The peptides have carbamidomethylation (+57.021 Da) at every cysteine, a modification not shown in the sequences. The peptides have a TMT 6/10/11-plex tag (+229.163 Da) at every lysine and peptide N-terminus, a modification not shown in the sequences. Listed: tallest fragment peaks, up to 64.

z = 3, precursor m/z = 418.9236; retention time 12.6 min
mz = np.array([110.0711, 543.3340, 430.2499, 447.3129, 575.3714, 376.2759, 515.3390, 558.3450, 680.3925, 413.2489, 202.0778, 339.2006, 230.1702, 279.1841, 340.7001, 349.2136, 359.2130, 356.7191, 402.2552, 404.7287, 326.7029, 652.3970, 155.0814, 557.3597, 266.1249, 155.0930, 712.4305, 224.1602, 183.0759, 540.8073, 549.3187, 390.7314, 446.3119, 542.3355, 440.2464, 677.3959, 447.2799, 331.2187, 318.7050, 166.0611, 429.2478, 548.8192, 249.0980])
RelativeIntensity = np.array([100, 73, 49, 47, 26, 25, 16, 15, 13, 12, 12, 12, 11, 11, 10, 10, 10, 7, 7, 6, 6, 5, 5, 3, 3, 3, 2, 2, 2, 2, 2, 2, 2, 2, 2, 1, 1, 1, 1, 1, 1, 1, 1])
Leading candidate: EALHQAK - high / EAIHQAK - very low
Molecular formula: C50[13C]8H97N13[15N]2O15
Theoretical neutral mass: 1253.7498 Da
Precursor error: -0.6 ppm
Backbone bonds with an ion: 6 of 6
Residues whose order the peaks leave open: none
Peaks accounted for under the best match:
  110.0711 Imm-H
  224.1602 y2 2+
  230.1702 tag ion
  266.1249 internal-HQ
  331.2187 a1
  340.7001 b4 2+
  356.7191 y4 2+
  359.2130 b1
  376.2759 y1
  402.2552 a2
  404.7287 b5 2+
  413.2489 p-NH3 3+
  430.2499 b2
  440.2464 b6 2+
  447.3129 y2
  515.3390 a3
  543.3340 b3
  557.3597 y3-H2O
  558.3450 y3-NH3
  575.3714 y3
  652.3970 a4
  680.3925 b4
  712.4305 y4

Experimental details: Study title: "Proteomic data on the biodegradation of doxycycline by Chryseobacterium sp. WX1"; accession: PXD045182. The analysed material came from Chryseobacterium sp. P567. Experimental condition: strain: WX1; material: cells; time: 24 h; medium: doxycycline degradation medium. Protein digestion was performed with trypsin. The spectra come from Orbitrap Exploris 480, and fragmentation was by HCD.